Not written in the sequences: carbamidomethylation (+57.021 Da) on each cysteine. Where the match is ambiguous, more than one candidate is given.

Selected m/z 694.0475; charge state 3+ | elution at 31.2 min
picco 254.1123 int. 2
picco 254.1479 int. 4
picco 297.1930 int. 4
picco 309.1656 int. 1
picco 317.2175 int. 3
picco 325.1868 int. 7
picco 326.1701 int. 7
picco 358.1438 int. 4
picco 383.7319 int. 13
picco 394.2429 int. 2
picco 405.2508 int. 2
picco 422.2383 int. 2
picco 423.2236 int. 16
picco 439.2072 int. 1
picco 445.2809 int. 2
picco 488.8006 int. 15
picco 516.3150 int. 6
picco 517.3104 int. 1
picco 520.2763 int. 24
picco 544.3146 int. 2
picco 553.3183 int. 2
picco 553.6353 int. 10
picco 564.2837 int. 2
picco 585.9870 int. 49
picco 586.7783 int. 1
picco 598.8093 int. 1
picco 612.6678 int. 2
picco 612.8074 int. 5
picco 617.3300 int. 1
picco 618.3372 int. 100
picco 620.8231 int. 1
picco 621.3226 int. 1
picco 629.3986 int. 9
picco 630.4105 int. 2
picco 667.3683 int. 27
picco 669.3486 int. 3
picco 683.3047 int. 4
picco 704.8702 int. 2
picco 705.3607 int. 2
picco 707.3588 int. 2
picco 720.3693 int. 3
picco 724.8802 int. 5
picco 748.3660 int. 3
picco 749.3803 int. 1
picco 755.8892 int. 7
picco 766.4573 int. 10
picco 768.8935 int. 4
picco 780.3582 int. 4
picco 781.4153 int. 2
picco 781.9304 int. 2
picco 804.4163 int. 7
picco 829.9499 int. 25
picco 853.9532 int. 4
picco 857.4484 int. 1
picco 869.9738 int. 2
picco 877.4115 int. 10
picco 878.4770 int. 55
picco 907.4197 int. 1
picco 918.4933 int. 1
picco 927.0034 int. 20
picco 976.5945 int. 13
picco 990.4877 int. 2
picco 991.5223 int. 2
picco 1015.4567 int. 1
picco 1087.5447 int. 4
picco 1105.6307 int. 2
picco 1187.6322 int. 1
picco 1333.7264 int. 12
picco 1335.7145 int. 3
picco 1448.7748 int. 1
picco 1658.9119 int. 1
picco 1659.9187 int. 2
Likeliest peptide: VGAPPPLDPMEPIHLAQAVK
P(correct): 99%
Theoretical neutral mass: 2079.1187 Da; Precursor error: +1.0 ppm; Matched intensity: 72%; Bond coverage: 13 of 19; Protein: Lipoyl synthase (lipA, Q1D4N0); Residues: 74-93; Species: Myxococcus xanthus; Precursor neutral mass: 2079.121 Da; Order not fixed by the main ion series: V1-A3, P9-M10, P12-I13, A18-K20
Marked peaks:
618.3372: y17^3
878.4770: y16^2
667.3683: y12^2
829.9499: y15^2
520.2763: int(PPPLD)
927.0034: y17^2
423.2236: int(PPLD)
488.8006: y9^2
976.5945: y9
383.7319: y7^2
1333.7264: y12
766.4573: y7
629.3986: y6
325.1868: b4
326.1701: int(PLD)
516.3150: y5
724.8802: y13^2
358.1438: int(PME)
297.1930: a4
683.3047: int(PLDPME)
317.2175: y3
422.2383: b5
781.4153: y14^2
1105.6307: y10
405.2508: int(PPPL)
445.2809: y4
544.3146: y10-H2O^2
869.9738: y16-NH3^2
1659.9187: y15 isotope
394.2429: a5
553.3183: y10^2
1448.7748: y13
918.4933: y17-NH3^2
1658.9119: y15
617.3300: int(PPPLDP)

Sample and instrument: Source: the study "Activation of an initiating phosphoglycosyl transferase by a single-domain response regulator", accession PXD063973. Sample origin: Myxococcus xanthus DK 1622. Conditions of this sample: strain: DK1622 background; material: cells. Proteins were digested with trypsin. Precursors were fragmented using HCD; instrument: Orbitrap Exploris 480.